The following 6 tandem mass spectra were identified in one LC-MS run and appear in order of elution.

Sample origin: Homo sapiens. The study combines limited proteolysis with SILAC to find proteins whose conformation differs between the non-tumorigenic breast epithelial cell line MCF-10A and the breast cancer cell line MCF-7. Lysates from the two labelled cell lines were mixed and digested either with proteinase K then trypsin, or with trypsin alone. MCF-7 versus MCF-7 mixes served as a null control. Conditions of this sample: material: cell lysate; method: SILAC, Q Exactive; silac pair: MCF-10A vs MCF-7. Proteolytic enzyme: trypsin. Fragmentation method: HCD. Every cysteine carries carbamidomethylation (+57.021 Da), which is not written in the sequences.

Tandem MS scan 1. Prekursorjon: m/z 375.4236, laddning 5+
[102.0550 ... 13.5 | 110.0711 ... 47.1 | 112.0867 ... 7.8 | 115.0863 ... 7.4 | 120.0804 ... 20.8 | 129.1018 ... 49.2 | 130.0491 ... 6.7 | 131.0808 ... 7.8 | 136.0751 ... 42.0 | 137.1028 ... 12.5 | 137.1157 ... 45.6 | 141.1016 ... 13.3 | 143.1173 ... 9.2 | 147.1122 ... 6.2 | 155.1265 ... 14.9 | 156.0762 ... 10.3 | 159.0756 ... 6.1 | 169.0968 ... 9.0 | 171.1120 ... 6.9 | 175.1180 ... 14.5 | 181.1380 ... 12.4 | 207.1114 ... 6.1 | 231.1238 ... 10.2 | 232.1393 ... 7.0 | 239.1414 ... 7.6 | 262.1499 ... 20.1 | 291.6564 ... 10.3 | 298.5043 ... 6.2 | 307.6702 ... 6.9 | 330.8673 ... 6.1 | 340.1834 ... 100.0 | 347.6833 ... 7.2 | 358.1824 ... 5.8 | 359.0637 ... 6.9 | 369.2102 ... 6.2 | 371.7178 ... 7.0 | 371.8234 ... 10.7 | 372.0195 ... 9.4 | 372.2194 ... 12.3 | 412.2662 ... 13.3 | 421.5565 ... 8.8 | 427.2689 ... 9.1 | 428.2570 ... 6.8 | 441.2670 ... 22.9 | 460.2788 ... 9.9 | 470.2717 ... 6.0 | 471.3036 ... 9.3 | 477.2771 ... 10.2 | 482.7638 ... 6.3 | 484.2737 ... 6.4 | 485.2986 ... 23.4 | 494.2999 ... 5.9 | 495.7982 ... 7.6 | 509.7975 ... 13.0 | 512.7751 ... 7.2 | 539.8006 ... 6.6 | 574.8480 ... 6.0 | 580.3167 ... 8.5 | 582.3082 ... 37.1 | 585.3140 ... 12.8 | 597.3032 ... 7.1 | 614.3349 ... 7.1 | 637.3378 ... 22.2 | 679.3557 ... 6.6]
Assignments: y1 175.12; y2 262.15; y4 477.28; y4^2 239.14; y5 614.33; y5^2 307.67; y6^2 371.72; y7^2 428.26; b7^2 441.27; b8^2 509.80; y5-NH3 597.30; precursor-H2O^5 371.82; precursor-NH3^5 372.02; imm. E 102.06; imm. H 110.07; imm. R-NH3 112.09; precursor-NH3^5 isotope 372.22
Peptide call: RINVRIEHIKHSKSR
Est. probability: 99%
Lower-ranked matches: none found
Modifications: none | Intensity explained: 25% | Protein: Large ribosomal subunit protein eL21 (RPL21, P46778) | Organism: Homo sapiens

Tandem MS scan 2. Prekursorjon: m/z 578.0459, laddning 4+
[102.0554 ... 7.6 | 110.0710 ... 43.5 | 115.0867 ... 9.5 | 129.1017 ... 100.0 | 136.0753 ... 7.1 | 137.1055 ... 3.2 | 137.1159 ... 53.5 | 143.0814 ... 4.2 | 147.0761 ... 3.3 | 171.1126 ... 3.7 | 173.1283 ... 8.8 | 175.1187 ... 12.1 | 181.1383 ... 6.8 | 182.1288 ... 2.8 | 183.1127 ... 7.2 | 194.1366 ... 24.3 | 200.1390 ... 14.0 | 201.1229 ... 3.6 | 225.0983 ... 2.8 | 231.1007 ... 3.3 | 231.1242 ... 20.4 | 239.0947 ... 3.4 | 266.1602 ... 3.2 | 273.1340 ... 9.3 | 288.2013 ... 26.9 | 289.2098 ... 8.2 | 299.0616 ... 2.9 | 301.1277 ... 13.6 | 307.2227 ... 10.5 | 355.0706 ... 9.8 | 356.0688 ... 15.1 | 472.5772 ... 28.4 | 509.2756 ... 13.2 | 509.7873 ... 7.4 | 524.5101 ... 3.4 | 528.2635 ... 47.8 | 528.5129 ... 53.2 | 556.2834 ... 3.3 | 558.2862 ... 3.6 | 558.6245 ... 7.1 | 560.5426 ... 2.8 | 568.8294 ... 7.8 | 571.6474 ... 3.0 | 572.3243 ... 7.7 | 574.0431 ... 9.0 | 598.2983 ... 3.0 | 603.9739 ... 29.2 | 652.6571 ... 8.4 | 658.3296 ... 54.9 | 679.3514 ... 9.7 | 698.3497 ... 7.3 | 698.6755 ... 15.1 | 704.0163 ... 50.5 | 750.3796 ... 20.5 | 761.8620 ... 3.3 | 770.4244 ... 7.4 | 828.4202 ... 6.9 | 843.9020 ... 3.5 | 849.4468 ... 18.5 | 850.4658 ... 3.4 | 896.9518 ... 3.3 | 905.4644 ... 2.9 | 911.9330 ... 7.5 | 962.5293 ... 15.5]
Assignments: y1 175.12; y2 288.20; y10^3 472.58; y12^3 558.29; y13^2 905.46; y13^3 603.97; y14^3 658.33; y15^3 704.02; y15^4 528.26; b2 200.14; y12-NH3^2 828.42; y13-NH3^2 896.95; b2-H2O 182.13; b2-NH3 183.11; imm. E 102.06; imm. H 110.07; imm. Y 136.08; y15^4 isotope 528.51; y12^3 isotope 558.62
Peptide call: AKHYHKEYRQMYRTEIR
Est. probability: 90%
Lower-ranked matches: none found
Modifications: none | Intensity explained: 45% | Protein: Large ribosomal subunit protein uL30 (RPL7, P18124) | Organism: Homo sapiens

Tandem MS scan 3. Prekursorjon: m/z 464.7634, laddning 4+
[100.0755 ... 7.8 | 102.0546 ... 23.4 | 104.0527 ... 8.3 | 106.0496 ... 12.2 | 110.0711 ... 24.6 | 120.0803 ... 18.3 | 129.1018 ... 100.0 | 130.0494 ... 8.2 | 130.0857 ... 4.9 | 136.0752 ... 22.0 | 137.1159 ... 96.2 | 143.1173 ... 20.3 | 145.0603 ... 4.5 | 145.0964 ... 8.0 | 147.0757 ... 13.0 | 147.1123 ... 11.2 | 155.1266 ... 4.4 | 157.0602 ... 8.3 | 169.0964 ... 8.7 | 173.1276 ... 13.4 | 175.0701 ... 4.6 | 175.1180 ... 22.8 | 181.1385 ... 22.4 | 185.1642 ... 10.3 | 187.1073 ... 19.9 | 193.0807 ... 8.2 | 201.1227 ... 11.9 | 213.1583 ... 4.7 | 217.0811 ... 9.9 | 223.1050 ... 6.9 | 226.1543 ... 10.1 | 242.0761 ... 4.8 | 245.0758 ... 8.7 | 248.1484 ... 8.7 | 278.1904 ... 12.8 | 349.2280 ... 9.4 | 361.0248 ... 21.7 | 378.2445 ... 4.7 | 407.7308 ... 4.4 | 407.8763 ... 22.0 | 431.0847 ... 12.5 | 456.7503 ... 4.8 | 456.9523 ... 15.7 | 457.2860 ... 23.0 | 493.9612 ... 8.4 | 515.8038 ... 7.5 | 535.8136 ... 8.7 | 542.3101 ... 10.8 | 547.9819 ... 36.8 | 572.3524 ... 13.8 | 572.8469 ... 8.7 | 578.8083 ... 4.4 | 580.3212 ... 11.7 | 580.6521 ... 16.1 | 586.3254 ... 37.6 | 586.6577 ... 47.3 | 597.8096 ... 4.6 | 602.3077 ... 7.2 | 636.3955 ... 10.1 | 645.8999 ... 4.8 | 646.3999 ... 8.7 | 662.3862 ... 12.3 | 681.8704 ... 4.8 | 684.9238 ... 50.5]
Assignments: y1 175.12; y8^2 515.80; y9^2 572.35; y10^2 636.40; y11^2 684.92; y11^3 456.95; y14^3 547.98; y15^3 586.33; y4-NH3^2 278.19; a2 187.11; imm. E 102.05; y11^3 isotope 457.29; y15^3 isotope 586.66
Peptide call: VDGSEPKLSKNELKRR
Est. probability: 90%
Lower-ranked matches: none found
Modifications: none | Intensity explained: 32% | Protein: Lysine--tRNA ligase (KARS1, Q15046) | Organism: Homo sapiens

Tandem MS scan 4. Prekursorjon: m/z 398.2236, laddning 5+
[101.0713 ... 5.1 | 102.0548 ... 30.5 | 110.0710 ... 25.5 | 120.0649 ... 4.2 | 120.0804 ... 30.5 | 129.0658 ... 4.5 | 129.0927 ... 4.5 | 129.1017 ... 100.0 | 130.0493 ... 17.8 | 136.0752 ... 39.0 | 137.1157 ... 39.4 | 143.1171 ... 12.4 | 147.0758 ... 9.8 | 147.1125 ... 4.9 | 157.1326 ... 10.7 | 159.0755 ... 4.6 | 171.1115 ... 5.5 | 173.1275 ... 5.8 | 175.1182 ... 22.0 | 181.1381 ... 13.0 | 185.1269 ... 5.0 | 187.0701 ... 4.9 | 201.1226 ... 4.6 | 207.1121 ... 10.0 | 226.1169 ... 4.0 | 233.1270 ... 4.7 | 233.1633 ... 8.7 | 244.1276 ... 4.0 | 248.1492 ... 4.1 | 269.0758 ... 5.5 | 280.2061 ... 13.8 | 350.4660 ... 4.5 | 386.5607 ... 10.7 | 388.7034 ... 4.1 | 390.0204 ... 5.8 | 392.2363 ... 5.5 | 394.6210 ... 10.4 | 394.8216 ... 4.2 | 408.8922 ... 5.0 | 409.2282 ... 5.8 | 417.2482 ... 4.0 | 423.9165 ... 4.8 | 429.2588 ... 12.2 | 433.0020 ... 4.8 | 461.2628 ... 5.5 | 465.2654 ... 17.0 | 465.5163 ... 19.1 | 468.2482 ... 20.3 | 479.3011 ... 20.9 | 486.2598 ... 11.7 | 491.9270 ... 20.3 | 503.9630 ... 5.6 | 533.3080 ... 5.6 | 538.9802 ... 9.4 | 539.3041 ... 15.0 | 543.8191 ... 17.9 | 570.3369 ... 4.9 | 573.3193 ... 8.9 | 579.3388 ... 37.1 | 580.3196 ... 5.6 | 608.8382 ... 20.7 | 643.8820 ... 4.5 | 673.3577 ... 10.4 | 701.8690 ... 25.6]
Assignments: y1 175.12; y7^2 479.30; y8^2 543.82; y9^2 579.34; y9^3 386.56; y10^3 429.26; y13^3 538.98; b1 130.05; y9-H2O^2 570.34; a1 102.05; precursor-H2O^5 394.62; precursor-NH3^5 394.82; imm. Q 101.07
Peptide call: [Acetyl]-SDKSELKAELERKKQR
Est. probability: 90%
Lower-ranked matches: none found
Modifications: acetylation on the N-terminus | Intensity explained: 25% | Protein: Cytoplasmic dynein 1 intermediate chain 2 (DYNC1I2, Q13409) | Organism: Homo sapiens

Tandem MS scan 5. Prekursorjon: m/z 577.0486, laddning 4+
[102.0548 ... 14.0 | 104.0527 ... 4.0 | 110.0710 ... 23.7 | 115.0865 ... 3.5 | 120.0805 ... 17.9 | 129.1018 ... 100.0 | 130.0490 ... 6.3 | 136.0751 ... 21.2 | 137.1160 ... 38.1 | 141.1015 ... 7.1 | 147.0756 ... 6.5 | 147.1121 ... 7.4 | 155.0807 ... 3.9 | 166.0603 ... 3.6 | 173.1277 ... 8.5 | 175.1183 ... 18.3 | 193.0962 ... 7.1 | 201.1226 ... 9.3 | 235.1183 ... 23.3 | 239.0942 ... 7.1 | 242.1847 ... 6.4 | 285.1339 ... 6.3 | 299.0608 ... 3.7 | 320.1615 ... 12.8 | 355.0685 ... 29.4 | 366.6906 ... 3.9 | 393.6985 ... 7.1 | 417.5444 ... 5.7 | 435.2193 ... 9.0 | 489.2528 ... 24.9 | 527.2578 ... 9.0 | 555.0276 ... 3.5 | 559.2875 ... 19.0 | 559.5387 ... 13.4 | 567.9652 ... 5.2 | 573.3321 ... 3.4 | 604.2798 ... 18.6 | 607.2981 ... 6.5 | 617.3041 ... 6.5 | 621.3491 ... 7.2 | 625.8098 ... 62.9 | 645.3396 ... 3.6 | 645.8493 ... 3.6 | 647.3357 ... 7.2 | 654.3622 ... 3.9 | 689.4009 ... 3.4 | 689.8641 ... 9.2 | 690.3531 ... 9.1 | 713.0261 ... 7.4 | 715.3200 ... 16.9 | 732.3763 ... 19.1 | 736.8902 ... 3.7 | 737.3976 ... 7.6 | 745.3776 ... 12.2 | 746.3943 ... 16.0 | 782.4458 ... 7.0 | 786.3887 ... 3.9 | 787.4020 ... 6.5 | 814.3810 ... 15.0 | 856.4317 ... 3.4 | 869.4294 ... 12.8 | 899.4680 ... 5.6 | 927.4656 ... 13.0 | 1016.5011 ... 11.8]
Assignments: y1 175.12; y3 489.25; y4 604.28; y5 732.38; y5^2 366.69; y6 869.43; y6^2 435.22; y7 1016.50; y9^2 625.81; y9^3 417.54; y10^2 689.86; y11^2 746.39; y17^3 713.03; y18^3 745.38; y18^4 559.29; b5 527.26; b7 715.32; b8 814.38; b9 927.47; b12^2 645.34; b14^2 787.40; b15^3 567.97; y9-NH3^2 617.30; y11-H2O^2 737.40; a2 141.10; a8 786.39; a9 899.47; int(PH) 235.12; int(LK) 242.18; int(HF) 285.13; int(PHFHK) 647.34; imm. M 104.05; imm. H 110.07; imm. F 120.08; y18^4 isotope 559.54
Peptide call: APSRN[Deamidated]GMVLKPHFHKDWQR
Est. probability: 99%
Lower-ranked matches: none found
Modifications: deamidation on N5 | Intensity explained: 57% | Protein: Large ribosomal subunit protein eL13 (RPL13, P26373) | Organism: Homo sapiens

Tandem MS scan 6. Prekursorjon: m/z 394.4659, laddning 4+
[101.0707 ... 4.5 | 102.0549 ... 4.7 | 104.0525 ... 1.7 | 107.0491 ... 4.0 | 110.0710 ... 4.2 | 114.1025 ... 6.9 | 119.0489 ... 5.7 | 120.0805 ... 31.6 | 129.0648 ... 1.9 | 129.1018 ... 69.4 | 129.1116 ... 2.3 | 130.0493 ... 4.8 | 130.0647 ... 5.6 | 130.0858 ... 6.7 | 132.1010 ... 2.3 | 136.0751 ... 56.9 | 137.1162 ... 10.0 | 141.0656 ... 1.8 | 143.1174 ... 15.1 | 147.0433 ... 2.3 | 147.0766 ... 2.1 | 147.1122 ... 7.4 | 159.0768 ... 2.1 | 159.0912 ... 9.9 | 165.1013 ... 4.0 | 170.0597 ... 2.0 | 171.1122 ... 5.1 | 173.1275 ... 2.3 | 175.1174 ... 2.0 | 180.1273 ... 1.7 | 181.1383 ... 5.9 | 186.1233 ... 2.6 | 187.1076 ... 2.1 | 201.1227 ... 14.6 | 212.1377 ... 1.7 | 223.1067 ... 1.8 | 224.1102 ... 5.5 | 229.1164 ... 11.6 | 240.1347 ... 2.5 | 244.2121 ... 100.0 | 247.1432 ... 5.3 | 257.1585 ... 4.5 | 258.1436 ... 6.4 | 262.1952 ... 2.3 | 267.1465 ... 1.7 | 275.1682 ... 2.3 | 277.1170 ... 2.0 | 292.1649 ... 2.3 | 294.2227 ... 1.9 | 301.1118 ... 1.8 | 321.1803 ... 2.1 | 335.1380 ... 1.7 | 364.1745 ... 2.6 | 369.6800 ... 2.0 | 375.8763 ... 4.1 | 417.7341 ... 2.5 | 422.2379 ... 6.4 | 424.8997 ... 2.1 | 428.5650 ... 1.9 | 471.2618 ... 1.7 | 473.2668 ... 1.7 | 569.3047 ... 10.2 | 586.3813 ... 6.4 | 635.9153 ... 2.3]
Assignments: y1 147.11; y2 275.17; y3 422.24; y4 569.30; y8^3 375.88; y10^3 428.57; y11^3 471.26; b2 292.16; y1-H2O 129.10; y1-NH3 130.09; y2-H2O 257.16; y2-NH3 258.14; y5-NH3^2 369.68; imm. Q 101.07; imm. F 120.08; imm. Y 136.08; imm. W 159.09
Peptide call: YKTGKNKWFFQK
Est. probability: 99%
Lower-ranked matches: none found
Modifications: none | Intensity explained: 45% | Protein: Large ribosomal subunit protein eL27 (RPL27, P61353) | Organism: Homo sapiens